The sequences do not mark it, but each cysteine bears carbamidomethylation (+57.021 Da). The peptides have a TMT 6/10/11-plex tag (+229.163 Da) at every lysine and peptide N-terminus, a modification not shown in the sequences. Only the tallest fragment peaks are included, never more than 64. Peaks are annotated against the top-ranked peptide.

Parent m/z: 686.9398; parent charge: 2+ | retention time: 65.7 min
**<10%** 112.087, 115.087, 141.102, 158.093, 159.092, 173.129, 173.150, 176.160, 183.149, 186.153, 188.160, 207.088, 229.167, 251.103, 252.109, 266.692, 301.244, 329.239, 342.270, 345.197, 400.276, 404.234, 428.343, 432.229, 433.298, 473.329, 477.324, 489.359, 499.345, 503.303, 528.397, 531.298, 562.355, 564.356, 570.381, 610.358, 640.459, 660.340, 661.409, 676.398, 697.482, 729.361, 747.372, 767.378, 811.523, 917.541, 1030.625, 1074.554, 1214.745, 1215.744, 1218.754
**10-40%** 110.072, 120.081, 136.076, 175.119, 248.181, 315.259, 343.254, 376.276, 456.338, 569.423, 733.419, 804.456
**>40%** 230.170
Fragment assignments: 376.276 = y1 +K, 562.355 = y2 +W, 676.398 = y3 +N, 733.419 = y4 +G, 804.456 = y5 +A, 917.541 = y6 +I, 1030.625 = y7 +I, 343.254 = b1 +I, 456.338 = b2 +I, 569.423 = b3 +I, 640.459 = b4 +A, 697.482 = b5 +G, 811.523 = b6 +N, 315.259 = a1, 428.343 = a2, 159.092 = imm W, 230.170 = intact tag
Top candidate: IIIAGNWK (very strong)
Modified residues: only the fixed ones
Molecular formula: C60[13C]8H111N13[15N]2O14
Error: +0.5 ppm
Share of listed intensity explained: 51%
Cleavages seen: 7 of 7
Neutral mass: 1371.865 Da

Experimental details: Taxonomy: Synechococcus elongatus PCC 7942 = FACHB-805. Conditions of this sample: strain: PCC 7942. Protease: trypsin. Measured on Q Exactive HF.